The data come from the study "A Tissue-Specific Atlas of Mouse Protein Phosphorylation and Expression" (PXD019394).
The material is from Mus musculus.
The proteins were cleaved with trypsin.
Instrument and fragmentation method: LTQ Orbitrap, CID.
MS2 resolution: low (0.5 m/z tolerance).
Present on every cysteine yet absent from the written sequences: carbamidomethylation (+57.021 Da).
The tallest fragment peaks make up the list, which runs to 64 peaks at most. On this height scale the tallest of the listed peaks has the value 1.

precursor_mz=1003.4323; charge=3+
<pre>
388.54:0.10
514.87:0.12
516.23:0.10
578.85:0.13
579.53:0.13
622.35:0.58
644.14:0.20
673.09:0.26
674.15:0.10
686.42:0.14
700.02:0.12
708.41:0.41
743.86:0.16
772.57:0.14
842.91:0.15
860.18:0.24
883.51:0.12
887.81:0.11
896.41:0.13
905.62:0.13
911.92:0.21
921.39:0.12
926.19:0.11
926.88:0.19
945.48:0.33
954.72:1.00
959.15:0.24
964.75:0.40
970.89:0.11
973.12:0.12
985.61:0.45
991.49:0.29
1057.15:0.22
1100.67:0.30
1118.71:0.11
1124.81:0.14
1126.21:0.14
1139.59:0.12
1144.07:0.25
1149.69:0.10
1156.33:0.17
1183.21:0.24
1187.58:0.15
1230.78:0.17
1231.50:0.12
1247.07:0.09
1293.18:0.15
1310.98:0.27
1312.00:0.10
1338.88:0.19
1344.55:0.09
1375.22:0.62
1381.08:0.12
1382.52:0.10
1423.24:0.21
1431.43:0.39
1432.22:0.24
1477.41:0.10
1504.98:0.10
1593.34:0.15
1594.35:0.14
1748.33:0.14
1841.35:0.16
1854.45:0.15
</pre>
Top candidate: MAEESSSSSSSSS(+79.97)PTAATSQQQQQQQLK, 85%; alternatively MAEESSSSSSSS(+79.97)SPTAATSQQQQQQQLK, 5%
Molecular formula: C114H191N36O55PS | Intensity explained: 49% | Bonds covered: 19 of 27 | Taxon: Mus musculus | Order not fixed by the main ion series: M1-E3, E4-S5, S10-S13, P14-T15
Explained peaks for the leading candidate: y8 2+ 514.87 | y4 516.23 | y9 2+ 578.85 | y10 2+ 622.35 | y5 644.14 | y11 2+ 673.09 | y12 2+ 708.41 | y13 2+ 743.86 | y6 772.57 | y15 2+ 842.91 | b18 2+ or y7-NH3 883.51 | b9 896.41 | b19 2+ or y16 2+ 926.88 | y18-H3PO4 2+ 964.75 | precursor-H3PO4 3+ 970.89 | y19 2+ 1057.15 | y20 2+ 1100.67 | y9-NH3 or b12-H2O 1139.59 | y21 2+ 1144.07 | b23 2+ 1183.21 | y22 2+ 1187.58 | y23 2+ 1231.50 | b24 2+ 1247.07 | b25 2+ 1310.98 | y25 2+ 1338.88 | y11 1344.55 | b26 2+ 1375.22 | b27-H3PO4 2+ 1382.52 | b27 2+ 1431.43